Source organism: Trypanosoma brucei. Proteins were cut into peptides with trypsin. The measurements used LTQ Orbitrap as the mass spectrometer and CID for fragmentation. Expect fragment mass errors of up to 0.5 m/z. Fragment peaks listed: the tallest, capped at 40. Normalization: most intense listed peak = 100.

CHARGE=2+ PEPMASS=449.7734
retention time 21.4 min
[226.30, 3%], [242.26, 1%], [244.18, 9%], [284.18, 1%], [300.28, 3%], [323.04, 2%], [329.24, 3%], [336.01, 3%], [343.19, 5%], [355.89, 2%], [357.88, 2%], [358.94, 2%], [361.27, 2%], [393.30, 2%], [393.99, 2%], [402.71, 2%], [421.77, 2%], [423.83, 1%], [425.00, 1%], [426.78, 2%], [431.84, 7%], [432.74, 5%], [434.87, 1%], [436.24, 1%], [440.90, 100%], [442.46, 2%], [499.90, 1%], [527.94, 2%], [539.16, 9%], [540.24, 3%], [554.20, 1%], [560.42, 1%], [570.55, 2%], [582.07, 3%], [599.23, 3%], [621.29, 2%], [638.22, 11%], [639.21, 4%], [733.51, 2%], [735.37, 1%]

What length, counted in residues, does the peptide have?
It contains 8 residues.

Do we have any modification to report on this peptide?
No, none to report.

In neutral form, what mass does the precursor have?
897.532 Da, the result of (m/z minus 1.00728) times 2.

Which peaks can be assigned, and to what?
226.30 [y2-H2O]; 244.18 [y2]; 329.24 [b3]; 343.19 [y3]; 440.90 [p-H2O^2+]; 539.16 [b5-NH3]; 540.24 [b5-NH3 M+1]; 638.22 [b6-NH3]; 639.21 [b6-NH3 M+1]

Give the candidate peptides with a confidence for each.
QLSQVVPK, secure

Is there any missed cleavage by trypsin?
No site was missed.

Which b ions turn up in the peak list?
b3.